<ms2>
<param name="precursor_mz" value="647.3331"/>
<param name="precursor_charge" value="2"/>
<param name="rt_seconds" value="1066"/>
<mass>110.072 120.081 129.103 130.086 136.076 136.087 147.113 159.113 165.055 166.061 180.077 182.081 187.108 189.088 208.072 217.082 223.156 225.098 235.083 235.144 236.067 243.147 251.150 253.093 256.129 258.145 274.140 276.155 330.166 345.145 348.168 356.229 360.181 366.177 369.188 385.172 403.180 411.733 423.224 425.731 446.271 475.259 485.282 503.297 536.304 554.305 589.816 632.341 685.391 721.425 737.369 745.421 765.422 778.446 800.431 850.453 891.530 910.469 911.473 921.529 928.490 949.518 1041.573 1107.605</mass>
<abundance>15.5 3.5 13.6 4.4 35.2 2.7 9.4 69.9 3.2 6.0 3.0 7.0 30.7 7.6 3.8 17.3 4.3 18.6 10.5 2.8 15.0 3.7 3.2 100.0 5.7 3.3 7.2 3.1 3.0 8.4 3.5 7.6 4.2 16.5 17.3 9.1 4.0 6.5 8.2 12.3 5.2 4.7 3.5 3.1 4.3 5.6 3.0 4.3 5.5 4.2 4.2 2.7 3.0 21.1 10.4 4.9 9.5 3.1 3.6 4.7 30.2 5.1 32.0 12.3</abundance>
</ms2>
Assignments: imm. H at 110.07, imm. Y at 136.08, y1 at 182.08, HI-CO internal at 223.16, a2 at 225.10, b2-H2O at 235.08, HI internal at 251.15, b2 at 253.09, y2 at 345.15, b3-H2O at 348.17, b6-H2O++ at 360.18, b3 at 366.18, b6++ at 369.19, b7++ at 425.73, IQSR internal at 485.28, y9++ at 589.82, b6 at 737.37, y6 at 800.43, b7 at 850.45, a8 at 921.53, y7 at 928.49, b8 at 949.52, y8 at 1041.57
Assignment: DHIQSRIVYY, 99%
Calculated mass: 1292.6513 Da | Bonds covered: 8 of 9 | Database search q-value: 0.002

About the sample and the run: This one is from Homo sapiens. Sample details: material: kidney tumour tissue; clinical group: renal cell carcinoma; extract: HLA class I immunopeptides (W6/32 immunoprecipitation); fraction: 2. Protease treatment was omitted before the peptides were measured. Analysis was carried out on Q Exactive HF.